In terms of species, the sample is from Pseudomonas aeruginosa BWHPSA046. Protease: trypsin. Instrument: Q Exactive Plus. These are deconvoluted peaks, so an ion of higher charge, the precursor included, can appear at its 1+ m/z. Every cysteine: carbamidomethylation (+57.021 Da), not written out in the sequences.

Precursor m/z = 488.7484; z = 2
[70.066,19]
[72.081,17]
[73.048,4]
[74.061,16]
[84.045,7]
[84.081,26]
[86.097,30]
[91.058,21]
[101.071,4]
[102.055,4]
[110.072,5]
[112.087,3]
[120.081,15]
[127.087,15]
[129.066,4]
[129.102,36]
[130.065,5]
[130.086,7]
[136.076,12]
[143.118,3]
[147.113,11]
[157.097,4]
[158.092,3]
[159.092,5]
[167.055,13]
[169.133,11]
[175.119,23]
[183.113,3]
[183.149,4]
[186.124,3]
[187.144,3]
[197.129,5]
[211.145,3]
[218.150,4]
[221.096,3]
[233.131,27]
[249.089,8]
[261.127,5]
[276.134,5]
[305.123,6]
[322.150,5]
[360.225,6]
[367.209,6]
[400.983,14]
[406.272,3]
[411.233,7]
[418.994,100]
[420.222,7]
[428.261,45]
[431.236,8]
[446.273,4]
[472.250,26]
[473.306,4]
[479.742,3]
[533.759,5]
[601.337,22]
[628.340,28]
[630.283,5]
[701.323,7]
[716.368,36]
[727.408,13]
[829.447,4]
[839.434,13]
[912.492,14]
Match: M[Oxidation]LDGLQQR, 0.99
Modifications: oxidation on M1 | Formula: C39H69N13O14S | Calculated monoisotopic mass: 975.4808 Da | Error: +1.5 ppm | Bonds covered: 5 of 7 | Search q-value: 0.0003 | Protein: Glutamate-1-semialdehyde 2,1-aminomutase (hemL, P48247) | Organism: Pseudomonas aeruginosa | Neutral mass: 975.482 Da
What each peak is:
716.368,y(6)
86.097,imm. L/I
233.131,a(2)
175.119,y(1)
601.337,y(5)
431.236,y(3)
84.045,imm. Q-NH3
261.127,b(2)
197.129,b(2)-CH4SO
101.071,imm. Q
829.447,y(7)
479.742,precursor-H2O^2
158.092,y(1)-NH3
112.087,imm. R-NH3